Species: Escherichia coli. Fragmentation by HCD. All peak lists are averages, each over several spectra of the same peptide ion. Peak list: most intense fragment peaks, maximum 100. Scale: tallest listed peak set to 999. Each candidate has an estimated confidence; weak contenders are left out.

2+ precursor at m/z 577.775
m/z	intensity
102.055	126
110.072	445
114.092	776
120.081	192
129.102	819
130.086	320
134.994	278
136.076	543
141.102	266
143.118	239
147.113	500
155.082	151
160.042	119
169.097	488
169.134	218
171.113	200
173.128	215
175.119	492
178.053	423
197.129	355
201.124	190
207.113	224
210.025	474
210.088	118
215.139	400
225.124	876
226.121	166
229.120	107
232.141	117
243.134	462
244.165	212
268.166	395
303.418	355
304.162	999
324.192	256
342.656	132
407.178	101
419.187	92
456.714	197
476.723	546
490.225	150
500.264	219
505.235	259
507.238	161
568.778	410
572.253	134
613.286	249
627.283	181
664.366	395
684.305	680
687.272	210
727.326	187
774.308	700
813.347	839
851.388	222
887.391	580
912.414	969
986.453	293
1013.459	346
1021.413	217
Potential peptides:
1) [Acetyl]-VTVEGHADER, probability 99%
Formula: C47H75N15O19
Order taken from the database: none
Ions assigned: 175.12: y1 | 304.16: y2 | 419.19: y3 | 490.23: y4 | 627.28: y5 | 684.31: y6 | 342.66: y6^2 | 813.35: y7 | 407.18: y7^2 | 912.41: y8 | 456.71: y8^2 | 1013.46: y9 | 507.24: y9^2 | 243.13: b2 | 851.39: b8 | 225.12: b2-H2O | 324.19: b3-H2O | 114.09: a1 | 215.14: a2 | 173.13: int TV-CO | 201.12: int TV | 229.12: int VE | 102.06: E immonium | 110.07: H immonium